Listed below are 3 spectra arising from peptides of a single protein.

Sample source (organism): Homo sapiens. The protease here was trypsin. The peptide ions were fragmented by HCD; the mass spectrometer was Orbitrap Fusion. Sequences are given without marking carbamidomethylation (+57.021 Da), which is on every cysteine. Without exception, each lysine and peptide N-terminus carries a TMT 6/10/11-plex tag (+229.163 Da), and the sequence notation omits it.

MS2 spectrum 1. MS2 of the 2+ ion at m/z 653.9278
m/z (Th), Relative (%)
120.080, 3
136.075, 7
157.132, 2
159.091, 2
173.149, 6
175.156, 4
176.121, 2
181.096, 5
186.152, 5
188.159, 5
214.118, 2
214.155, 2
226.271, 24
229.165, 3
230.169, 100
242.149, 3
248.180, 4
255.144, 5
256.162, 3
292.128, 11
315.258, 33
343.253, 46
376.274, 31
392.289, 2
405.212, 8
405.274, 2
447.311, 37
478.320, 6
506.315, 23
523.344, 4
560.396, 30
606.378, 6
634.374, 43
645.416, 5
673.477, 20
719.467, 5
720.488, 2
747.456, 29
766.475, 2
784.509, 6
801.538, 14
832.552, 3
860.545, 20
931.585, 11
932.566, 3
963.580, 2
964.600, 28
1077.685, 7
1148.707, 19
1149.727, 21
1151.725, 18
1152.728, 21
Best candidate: IYQLLAK
Posterior probability: 99%
Annotated peaks:
Y immonium 136.075
int(QL-CO) 214.155
cleaved tag 230.169
int(QL) 242.149
int(YQ) 292.128
a1 315.258
b1 343.253
y1 376.274
int(YQL) 405.212
y2 447.311
a2 478.320
b2 506.315
y3 560.396
a3 606.378
b3 634.374
precursor-NH3 2+ 645.416
y4 673.477
a4 719.467
b4 747.456
y5-NH3 784.509
y5 801.538
a5 832.552
b5 860.545
b6 931.585
y6 964.600

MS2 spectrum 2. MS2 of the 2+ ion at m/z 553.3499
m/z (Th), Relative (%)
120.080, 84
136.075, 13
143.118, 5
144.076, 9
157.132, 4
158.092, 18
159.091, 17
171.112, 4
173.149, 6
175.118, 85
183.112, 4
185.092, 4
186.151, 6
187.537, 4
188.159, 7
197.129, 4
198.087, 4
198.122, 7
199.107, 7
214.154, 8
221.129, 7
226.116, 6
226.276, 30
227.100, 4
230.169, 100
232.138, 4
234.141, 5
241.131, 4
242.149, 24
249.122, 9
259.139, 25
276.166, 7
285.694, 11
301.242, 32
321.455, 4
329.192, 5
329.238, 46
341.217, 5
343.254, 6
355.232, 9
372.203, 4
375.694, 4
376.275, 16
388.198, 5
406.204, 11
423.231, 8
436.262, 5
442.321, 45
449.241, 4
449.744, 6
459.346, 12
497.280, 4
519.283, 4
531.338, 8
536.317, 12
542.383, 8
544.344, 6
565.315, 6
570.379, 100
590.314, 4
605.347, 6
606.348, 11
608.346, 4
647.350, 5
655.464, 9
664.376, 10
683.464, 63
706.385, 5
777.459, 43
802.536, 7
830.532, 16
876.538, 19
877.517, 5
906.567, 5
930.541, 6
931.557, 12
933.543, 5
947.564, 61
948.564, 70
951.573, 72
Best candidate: VLQLFTR
Posterior probability: 99%
Annotated peaks:
F immonium 120.080
y1-NH3 158.092
y1 175.118
int(LQ-CO) 214.154
int(FT-CO) 221.129
cleaved tag 230.169
int(LQ) 242.149
int(FT) 249.122
y2-NH3 259.139
y2 276.166
a1 301.242
b1 329.238
int(LQL) 355.232
y3-NH3 406.204
y3 423.231
b2 442.321
y4 536.317
a3 542.383
precursor-H2O 2+ 544.344
b3 570.379
y5-NH3 647.350
a4 655.464
y5 664.376
b4 683.464
y6 777.459
a5 802.536
b5 830.532

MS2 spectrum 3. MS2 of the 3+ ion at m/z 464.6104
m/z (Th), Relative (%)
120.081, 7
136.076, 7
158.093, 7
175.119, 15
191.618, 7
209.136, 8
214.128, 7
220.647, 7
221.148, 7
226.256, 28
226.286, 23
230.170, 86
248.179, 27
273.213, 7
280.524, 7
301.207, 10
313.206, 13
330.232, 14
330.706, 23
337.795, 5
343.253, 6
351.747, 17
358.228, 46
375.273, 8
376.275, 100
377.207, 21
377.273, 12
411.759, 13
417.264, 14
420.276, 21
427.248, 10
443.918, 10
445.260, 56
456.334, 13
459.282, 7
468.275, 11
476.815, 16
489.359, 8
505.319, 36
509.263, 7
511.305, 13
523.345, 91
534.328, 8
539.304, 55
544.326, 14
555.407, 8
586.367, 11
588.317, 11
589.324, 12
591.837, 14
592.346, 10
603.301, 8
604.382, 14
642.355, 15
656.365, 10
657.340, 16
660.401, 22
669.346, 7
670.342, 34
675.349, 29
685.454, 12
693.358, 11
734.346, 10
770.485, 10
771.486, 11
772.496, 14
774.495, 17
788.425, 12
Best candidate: QTESLVEK
Posterior probability: 99%
Annotated peaks:
cleaved tag 230.170
a1 330.232
b1 358.228
y1 376.275
b2 459.282
y2 505.319
y3-H2O 586.367
b3 588.317
y3 604.382
b4-H2O 657.340
b4 675.349
b5 788.425

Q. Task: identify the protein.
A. Condensin complex subunit 1 (NCAPD2, Q15021).

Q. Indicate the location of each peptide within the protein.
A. VLQLFTR (384-390), IYQLLAK (520-526), QTESLVEK (1202-1209).

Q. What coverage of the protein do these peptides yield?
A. In residues: 22 of 1401, or 2%.